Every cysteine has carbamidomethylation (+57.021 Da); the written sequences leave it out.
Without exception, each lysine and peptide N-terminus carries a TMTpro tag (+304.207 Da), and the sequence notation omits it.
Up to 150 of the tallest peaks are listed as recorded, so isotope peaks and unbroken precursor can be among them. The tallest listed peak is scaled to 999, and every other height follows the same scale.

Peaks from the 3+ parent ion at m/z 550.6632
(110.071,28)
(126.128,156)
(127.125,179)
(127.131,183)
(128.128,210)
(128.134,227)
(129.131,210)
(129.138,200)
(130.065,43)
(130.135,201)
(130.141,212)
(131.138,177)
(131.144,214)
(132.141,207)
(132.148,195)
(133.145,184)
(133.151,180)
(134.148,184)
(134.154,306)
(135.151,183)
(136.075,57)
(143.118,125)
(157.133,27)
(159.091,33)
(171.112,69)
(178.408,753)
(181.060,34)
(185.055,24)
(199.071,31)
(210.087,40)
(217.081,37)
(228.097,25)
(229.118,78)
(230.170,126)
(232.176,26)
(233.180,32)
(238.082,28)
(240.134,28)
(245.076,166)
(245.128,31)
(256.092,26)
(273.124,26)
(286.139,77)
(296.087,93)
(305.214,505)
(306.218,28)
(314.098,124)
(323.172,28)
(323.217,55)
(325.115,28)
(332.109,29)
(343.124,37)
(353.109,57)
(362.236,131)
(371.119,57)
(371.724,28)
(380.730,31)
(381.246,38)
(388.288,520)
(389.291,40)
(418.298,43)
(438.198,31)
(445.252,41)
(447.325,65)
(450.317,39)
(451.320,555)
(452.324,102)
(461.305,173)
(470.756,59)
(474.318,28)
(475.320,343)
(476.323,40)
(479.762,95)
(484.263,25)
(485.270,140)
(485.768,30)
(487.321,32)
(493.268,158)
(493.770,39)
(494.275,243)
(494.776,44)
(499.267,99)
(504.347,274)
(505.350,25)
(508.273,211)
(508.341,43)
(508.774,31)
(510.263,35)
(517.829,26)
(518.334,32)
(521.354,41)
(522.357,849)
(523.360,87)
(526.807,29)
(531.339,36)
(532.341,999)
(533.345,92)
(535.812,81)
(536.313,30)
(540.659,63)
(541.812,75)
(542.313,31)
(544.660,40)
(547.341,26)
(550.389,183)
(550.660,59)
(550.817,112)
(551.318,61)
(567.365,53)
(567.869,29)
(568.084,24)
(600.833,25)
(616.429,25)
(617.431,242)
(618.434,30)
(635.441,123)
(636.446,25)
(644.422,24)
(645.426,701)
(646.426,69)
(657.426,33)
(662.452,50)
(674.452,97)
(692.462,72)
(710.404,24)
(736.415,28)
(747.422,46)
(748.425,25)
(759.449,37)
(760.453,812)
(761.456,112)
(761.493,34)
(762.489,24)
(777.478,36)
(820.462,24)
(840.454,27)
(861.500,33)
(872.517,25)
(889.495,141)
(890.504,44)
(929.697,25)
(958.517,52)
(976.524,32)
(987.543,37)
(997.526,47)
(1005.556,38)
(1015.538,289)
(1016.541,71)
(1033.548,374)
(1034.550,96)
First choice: no peptide assigned
Measured neutral mass: 1648.968 Da

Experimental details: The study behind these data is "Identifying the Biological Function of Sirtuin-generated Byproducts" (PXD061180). Organism: Homo sapiens. Experimental condition: strain: HCT116; material: cell lysate; extract: soluble fraction after 48-58 °C heat gradient; multiplexed treatments: water control, O-acetyl-ADP-ribose, ADP-ribose, nicotinamide, NAD, AMP (1 mM each). Cleaved with trypsin. Note that the data were acquired on Orbitrap Fusion Lumos with HCD fragmentation.